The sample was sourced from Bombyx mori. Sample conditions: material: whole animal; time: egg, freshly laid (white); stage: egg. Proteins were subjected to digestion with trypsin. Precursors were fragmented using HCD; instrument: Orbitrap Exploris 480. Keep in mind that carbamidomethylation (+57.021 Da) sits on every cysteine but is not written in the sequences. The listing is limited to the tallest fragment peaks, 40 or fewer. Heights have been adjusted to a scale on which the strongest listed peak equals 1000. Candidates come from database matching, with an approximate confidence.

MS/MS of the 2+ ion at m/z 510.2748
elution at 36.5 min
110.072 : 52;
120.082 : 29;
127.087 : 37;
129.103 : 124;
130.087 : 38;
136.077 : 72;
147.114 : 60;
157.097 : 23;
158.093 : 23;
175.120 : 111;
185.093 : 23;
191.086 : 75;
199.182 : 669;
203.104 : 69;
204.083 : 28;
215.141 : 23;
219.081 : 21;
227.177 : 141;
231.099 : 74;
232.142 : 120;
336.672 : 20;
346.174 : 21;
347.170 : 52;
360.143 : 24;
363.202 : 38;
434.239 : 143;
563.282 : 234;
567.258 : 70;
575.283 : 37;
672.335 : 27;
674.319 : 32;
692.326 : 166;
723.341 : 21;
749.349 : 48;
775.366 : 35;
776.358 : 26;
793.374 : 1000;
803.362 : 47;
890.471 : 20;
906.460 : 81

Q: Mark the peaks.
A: [(175.120, "y1"), (363.202, "y3"), (434.239, "y4"), (563.282, "y5"), (692.326, "y6"), (793.374, "y7"), (906.460, "y8"), (227.177, "b2"), (158.093, "y1-NH3"), (346.174, "y3-NH3"), (674.319, "y6-H2O"), (775.366, "y7-H2O"), (199.182, "a2"), (203.104, "internal TE-CO"), (215.141, "internal IT"), (231.099, "internal TE"), (360.143, "internal TEE")]

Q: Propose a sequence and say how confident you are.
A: LITEEASTR (99%)